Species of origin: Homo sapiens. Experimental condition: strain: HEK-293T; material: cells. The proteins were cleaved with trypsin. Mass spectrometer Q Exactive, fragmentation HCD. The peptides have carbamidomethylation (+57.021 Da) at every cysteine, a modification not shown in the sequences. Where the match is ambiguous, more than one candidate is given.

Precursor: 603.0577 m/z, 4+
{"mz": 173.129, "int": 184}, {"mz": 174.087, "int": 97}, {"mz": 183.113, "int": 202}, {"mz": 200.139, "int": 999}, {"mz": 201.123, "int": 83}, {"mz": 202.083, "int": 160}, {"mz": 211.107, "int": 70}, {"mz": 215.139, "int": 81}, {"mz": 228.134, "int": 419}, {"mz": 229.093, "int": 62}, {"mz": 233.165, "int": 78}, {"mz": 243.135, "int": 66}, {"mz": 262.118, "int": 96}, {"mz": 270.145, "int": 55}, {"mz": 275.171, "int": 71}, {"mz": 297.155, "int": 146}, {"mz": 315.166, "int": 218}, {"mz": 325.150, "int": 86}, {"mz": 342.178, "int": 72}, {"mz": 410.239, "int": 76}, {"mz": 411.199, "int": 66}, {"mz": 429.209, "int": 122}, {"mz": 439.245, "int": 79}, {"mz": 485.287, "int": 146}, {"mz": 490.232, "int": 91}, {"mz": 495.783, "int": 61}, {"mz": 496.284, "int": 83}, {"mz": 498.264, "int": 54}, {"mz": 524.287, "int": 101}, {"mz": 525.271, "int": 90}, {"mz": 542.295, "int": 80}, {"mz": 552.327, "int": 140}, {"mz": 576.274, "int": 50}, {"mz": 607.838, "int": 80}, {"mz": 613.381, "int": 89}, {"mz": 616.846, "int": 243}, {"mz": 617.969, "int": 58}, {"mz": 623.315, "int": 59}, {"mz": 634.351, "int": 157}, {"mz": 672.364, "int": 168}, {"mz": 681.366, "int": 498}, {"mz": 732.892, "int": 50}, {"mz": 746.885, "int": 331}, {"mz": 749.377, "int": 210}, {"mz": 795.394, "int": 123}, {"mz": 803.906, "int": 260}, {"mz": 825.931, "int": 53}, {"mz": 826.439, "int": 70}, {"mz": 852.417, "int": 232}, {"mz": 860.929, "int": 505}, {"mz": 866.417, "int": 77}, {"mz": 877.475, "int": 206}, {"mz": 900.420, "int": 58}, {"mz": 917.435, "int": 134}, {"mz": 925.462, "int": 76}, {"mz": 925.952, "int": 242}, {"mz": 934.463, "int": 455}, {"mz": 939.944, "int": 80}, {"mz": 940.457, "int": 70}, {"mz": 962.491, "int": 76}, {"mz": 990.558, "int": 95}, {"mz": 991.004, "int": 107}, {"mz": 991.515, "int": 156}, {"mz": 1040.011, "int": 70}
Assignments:
173.129  SL-CO internal
174.087  NS-CO internal
183.113  SL-H2O internal
200.139  a2
201.123  SL internal
202.083  NS internal
211.107  b2-NH3
215.139  EL-CO internal
228.134  b2
229.093  NN internal
243.135  EL internal
262.118  FN internal
275.171  y2
297.155  LNS-H2O internal
315.166  LNS internal
325.150  b3-NH3
342.178  b3
411.199  b4-H2O
429.209  b4
439.245  y8(2+)
495.783  y9(2+)
498.264  y13(3+)
524.287  b5-H2O
525.271  b5-NH3
542.295  b5
552.327  y10(2+)
607.838  y11-H2O(2+)
616.846  y11(2+)
623.315  y16(3+)
634.351  y6
672.364  y12-H2O(2+)
681.366  y12(2+)
746.885  y13(2+)
749.377  y7
795.394  y14-NH3(2+)
803.906  y14(2+)
852.417  y15-NH3(2+)
860.929  y15(2+)
877.475  y8
900.420  b8-NH3
917.435  b8
925.462  y16-H2O(2+)
925.952  y16-NH3(2+)
934.463  y16(2+)
990.558  y9
991.004  y17(2+)
Best match: NLNSLFNNMEELIKDGSSKQK
Assignment confidence: secure, 99%
Also possible: none
Elemental formula: C102H169N29O36S; Monoisotopic mass: 2408.2006 Da; Precursor error: +0.5 ppm; Protein: Kinesin-like protein KIF11 (KIF11, P52732); Residues: 537-557; Measured neutral mass: 2408.202 Da; Residues whose order the peaks leave open: N1-L2, G16-K19, Q20-K21